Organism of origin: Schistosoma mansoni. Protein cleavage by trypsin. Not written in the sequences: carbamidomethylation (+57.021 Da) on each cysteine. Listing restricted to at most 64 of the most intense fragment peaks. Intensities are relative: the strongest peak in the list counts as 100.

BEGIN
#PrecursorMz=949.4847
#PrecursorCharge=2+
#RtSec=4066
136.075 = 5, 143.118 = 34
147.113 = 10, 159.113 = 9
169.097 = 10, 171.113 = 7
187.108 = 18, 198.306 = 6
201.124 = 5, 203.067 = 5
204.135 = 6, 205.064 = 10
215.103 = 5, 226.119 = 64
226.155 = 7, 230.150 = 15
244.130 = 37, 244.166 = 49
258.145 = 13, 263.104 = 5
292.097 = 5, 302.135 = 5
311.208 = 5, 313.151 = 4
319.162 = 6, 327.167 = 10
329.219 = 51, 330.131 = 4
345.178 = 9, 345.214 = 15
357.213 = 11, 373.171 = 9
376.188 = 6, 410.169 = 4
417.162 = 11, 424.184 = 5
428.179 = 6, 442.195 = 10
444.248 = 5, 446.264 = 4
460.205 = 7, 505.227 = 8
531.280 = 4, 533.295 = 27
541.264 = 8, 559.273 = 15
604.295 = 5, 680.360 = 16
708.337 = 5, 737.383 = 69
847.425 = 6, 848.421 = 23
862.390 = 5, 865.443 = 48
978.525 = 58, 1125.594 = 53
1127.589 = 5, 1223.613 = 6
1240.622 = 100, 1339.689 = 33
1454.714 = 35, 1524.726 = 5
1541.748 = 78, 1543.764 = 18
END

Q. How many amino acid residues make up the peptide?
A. 18 residues.

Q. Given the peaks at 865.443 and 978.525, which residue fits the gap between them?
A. Here the gap is 113.082, a match for leucine or isoleucine (L/I) with its residue mass of 113.084.

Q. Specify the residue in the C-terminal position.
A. Lysine, written K.

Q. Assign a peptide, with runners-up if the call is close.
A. VSGISDVDFLQGFSTTPK
Match confidence: 0.99
Close rivals: nothing close

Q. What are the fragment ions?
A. GI-CO internal 143.118 | y1 147.113 | a2 159.113 | b2-H2O 169.097 | GI internal 171.113 | b2 187.108 | IS internal 201.124 | SD internal 203.067 | DV internal 215.103 | b3-H2O 226.119 | y2-H2O 226.155 | b3 244.130 | y2 244.166 | SGI internal 258.145 | DF internal 263.104 | SDV internal 302.135 | a4 329.219 | DVD internal 330.131 | SGIS internal 345.178 | y3 345.214 | b4 357.213 | GISD internal 373.171 | DFL internal 376.188 | SDVD internal 417.162 | b5 444.248 | y4 446.264 | a6 531.280 | y5 533.295 | b6-H2O 541.264 | b6 559.273 | y6 680.360 | y7 737.383 | y8-H2O 847.425 | y8-NH3 848.421 | y8 865.443 | y9 978.525 | y10 1125.594 | y11 1240.622 | y12 1339.689 | y13 1454.714 | y14-NH3 1524.726 | y14 1541.748

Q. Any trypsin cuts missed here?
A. There are none.

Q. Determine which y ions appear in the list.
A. y1, y2, y3, y4, y5, y6, y7, y8, y9, y10, y11, y12, y13 and y14.

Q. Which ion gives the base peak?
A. The identity of the m/z 1240.622 peak is y11: the last 11 residues (DFLQGFSTTPK), charge 1+.